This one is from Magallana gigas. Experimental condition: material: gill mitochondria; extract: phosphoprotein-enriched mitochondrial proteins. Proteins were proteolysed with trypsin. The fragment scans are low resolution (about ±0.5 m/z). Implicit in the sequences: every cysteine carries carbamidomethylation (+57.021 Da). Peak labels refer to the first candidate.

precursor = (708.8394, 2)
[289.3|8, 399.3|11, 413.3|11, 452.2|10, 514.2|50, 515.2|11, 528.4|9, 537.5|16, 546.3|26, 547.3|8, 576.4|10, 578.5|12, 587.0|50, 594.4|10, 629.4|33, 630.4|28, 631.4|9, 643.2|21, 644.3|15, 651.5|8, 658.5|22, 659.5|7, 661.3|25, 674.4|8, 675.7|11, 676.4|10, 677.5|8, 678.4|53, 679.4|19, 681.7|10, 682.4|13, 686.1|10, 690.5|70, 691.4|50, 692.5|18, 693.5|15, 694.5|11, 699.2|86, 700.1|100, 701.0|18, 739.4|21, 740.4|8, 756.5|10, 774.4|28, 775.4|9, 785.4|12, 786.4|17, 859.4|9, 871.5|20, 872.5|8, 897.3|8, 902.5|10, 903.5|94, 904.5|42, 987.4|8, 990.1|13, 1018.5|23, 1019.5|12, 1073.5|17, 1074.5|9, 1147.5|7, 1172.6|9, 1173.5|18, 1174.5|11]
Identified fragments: y6 678.4; y8 903.5; y9 1018.5; y10 1147.5; y12++ 658.5; b4 399.3; b5 514.2; b7 739.4; y6-NH3 661.3; parent-H2O++ 700.1; b5 isotope 515.2; y6 isotope 679.4; b7 isotope 740.4; y8 isotope 904.5; y9 isotope 1019.5
Best hit: TPAEDPQPGYVSR, 90%
Mods: none
Monoisotopic mass: 1415.6681 Da
Mass error: -2.7 ppm
Matched intensity: 37%
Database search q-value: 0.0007
Order taken from the database: P2-A3, P6-Q7, P8-R13